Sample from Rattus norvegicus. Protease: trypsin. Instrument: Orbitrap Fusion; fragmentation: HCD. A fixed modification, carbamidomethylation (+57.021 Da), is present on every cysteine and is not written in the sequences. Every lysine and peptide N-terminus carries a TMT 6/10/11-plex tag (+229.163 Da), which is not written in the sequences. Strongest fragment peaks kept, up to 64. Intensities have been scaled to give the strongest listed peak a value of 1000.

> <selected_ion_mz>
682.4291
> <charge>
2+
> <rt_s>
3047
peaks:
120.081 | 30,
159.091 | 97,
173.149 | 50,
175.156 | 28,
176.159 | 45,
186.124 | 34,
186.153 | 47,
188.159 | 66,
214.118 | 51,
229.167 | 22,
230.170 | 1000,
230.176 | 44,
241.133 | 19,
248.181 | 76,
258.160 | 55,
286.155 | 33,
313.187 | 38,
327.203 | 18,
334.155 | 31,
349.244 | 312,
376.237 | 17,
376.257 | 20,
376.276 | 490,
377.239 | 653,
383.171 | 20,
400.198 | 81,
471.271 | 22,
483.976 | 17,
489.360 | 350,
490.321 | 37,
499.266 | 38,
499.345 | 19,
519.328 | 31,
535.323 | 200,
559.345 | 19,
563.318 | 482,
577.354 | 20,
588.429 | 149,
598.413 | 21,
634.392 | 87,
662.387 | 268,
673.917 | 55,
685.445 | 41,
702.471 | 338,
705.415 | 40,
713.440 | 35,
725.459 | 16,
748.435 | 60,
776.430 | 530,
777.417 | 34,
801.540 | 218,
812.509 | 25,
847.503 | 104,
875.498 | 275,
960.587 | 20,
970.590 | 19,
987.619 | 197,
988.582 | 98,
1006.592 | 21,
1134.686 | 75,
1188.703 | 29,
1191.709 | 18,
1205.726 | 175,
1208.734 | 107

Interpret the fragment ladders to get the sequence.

For precursor m/z 682.4291 and charge 2+: neutral mass 1362.844 Da.

Reading the y ions from the C-terminus, with water plus a proton (19.018) as the start:
y1 376.276: +357.258 = K(+229.16)
y2 489.360: +113.084 = L/I
y3 588.429: +99.069 = V
y4 702.471: +114.042 = N
y5 801.540: +99.069 = V
y6 987.619: +186.079 = W
From the last y ion to the intact peptide (MH+): 376.23 = F with the terminal +229.16

With a proton (1.007) as the starting point, the b ladder from the N-terminus reads:
b1 377.239: +376.232 = F with the terminal +229.16
b2 563.318: +186.079 = W
b3 662.387: +99.069 = V
b4 776.430: +114.043 = N
b5 875.498: +99.068 = V
b6 988.582: +113.084 = L/I
What remains between the final b ion and the whole peptide (MH+, less water)? 357.26 = K(+229.16)

Record: peptide FWVNVIK, matched; mass 1362.843 Da, calculated. The masses do not tell L from I, so that choice is not read from the ladders.

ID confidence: 99%
Peak identities: 230.170: intact tag; 377.239: b1; 776.430: b4; 376.276: y1; 563.318: b2; 489.360: y2; 702.471: y4; 349.244: a1; 875.498: b5; 662.387: b3; 801.540: y5; 535.323: a2; 987.619: y6; 588.429: y3; 847.503: a5; 988.582: b6; 159.091: imm(W); 634.392: a3; 400.198: internal WVN; 748.435: a4; 258.160: internal WV-28; 673.917: p-17^2; 214.118: internal VN; 685.445: y4-17; 499.266: internal WVNV; 313.187: internal VNV; 186.124: internal VN-28; 286.155: internal WV; 120.081: imm(F); 960.587: a6; 327.203: internal NVI